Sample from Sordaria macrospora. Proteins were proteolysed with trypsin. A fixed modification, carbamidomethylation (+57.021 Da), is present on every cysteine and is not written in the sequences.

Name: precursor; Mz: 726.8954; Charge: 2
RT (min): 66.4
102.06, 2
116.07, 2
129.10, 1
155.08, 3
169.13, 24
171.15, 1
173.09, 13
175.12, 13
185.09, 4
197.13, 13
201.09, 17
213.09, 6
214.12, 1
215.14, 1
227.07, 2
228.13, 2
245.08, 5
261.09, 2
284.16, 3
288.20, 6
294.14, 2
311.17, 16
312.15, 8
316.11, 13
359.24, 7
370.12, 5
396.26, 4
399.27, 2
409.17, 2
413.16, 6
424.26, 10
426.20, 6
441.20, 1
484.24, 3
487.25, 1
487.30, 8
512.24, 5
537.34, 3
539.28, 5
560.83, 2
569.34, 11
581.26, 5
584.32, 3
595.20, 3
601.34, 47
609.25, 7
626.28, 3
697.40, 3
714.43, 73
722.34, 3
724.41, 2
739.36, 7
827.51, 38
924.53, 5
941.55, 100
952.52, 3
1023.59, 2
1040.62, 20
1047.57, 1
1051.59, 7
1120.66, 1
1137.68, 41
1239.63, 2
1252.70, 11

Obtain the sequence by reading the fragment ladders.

The 2+ precursor ion, m/z 726.8954, has neutral mass 1451.776 Da.

y series, reading in from the C-terminus, initial value water plus a proton (19.018):
y1 175.12: +156.10 = R
y2 288.20: +113.08 = L/I
y3 359.24: +71.04 = A
y4 487.30: +128.06 = Q
y5 601.34: +114.04 = N
y6 714.43: +113.09 = L/I
y7 827.51: +113.08 = L/I
y8 941.55: +114.04 = N
y9 1040.62: +99.07 = V
y10 1137.68: +97.06 = P
y11 1252.70: +115.02 = D
From the last y ion up to MH+: 200.08 = tentatively A + E, order unknown

b series (read from the N-terminus; start 1.007, a proton):
b2 201.09: +200.08 = tentatively A + E, order unknown
b3 316.11: +115.02 = D
b4 413.16: +97.05 = P
b5 512.24: +99.08 = V
b6 626.28: +114.04 = N
b7 739.36: +113.08 = L/I

Putting the steps together: <200.08>DPVNLLNQALR. This is not a full sequence. Leu and Ile weigh the same, so both are written L.

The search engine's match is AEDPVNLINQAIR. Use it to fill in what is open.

AE weighs 200.080, for the gap of 200.08.
Calculated mass 1451.773 Da; observed 1451.776 Da.

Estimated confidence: 0.99
Assigned peaks: 102.06 immonium E, 169.13 int PV-CO, 173.09 a(2), 175.12 y(1), 185.09 int DP-CO, 197.13 int PV, 201.09 b(2), 213.09 int DP, 214.12 int VN, 227.07 int ED-H2O, 228.13 int NL, 245.08 int ED, 288.20 y(2), 311.17 int PVN, 312.15 int DPV, 316.11 b(3), 359.24 y(3), 413.16 b(4), 424.26 int PVNL, 426.20 int DPVN, 441.20 int EDPV, 484.24 a(5), 487.30 y(4), 512.24 b(5), 537.34 int PVNLI, 560.83 y(10)-NH3++, 569.34 y(10)++, 584.32 y(5)-NH3, 601.34 y(5), 609.25 b(6)-NH3, 626.28 b(6), 697.40 y(6)-NH3, 714.43 y(6), 722.34 b(7)-NH3, 739.36 b(7), 827.51 y(7), 924.53 y(8)-NH3, 941.55 y(8), 1023.59 y(9)-NH3, 1040.62 y(9), 1137.68 y(10), 1252.70 y(11)